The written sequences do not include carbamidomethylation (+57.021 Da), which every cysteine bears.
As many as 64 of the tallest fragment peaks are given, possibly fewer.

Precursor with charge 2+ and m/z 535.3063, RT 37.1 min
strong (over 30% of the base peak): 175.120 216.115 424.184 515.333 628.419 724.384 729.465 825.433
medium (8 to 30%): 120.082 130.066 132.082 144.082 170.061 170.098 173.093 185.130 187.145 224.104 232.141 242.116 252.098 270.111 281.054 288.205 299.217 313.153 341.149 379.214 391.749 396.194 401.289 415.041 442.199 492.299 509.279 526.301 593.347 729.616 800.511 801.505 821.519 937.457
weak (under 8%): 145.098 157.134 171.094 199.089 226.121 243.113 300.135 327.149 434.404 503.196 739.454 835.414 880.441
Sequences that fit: {"[Gln->pyro-Glu]-QSAATLNLIR": "50%", "[Gln->pyro-Glu]-QSAATLNLLR": "50%"}
Observed mass: 1068.598 Da
Fragment matches, assuming the first:
145.098 int AT-CO
173.093 int AT
175.120 y1+
242.116 a3+
252.098 b3-H2O+
270.111 b3+
288.205 y2+
313.153 a4+
341.149 b4+
391.749 y7-H2O++
401.289 y3+
424.184 b5-H2O+
442.199 b5+
515.333 y4+
526.301 parent-H2O++
628.419 y5+
729.465 y6+
800.511 y7+

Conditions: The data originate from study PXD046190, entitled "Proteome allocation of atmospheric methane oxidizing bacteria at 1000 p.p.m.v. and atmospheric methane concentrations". The study covers Methylocystis rosea SV97 and Methylocapsa palsarum. The study asks how atmospheric methane-oxidizing bacteria adjust their proteome to grow on air. Filter cultures of three strains (Methylocapsa gorgona MG08, Methylocystis rosea SV97, Methylocapsa palsarum NE2) were grown on air (~1.9 p.p.m.v. CH4) for seven months or on ~1000 p.p.m.v. CH4 in air for two weeks. Their proteomes were compared by label-free LC-MS/MS. Sample conditions: strain: MG08; material: cells from filter culture. Proteins were cut into peptides with trypsin. Instrument: Orbitrap Exploris 480, HCD.